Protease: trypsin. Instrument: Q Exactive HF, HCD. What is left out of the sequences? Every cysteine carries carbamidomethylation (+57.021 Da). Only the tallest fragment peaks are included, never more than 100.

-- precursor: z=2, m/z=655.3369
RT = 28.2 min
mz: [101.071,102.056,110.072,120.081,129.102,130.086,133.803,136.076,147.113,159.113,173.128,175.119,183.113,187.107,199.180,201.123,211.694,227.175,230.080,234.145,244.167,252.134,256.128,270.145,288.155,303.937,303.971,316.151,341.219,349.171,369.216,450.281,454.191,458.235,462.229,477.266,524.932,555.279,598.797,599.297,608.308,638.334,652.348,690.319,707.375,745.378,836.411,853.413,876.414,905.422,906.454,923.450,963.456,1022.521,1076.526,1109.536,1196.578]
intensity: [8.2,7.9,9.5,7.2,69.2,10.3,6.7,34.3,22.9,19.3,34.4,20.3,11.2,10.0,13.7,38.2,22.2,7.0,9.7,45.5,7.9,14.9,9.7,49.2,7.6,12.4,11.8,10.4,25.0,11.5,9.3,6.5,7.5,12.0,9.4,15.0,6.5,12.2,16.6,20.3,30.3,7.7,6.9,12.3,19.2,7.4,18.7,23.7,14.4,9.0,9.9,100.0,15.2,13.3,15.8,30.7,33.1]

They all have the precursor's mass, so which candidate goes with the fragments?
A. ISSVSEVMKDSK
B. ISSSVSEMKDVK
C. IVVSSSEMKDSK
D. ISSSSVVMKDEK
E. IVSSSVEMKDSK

A, peptide ISSVSEVMKDSK. Matched b and y ions: 16 for A, 10 for B, 8 for C, 8 for D and 11 for E.

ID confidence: secure, 99%
Fragment matches: y1 +K at 147.113, y2 +S at 234.145, y3 +D at 349.171, y4 +K at 477.266, y5 +M at 608.308, y6 +V at 707.375, y7 +E at 836.411, y8 +S at 923.450, y8++ at 462.229, y9 +V at 1022.521, y10++ +S at 555.279, y11 +S at 1196.578, y11++ at 598.797, b2 +IS at 201.123, b3 +S at 288.155, b10 at 1076.526, y1-H2O at 129.102, y1-NH3 at 130.086, b2-H2O at 183.113, b3-H2O at 270.145, b4-H2O at 369.216, a2 at 173.128, internal-SV-CO at 159.113, internal-SV at 187.107, internal-VSE at 316.151, immonium E at 102.056, y11++ 13C at 599.297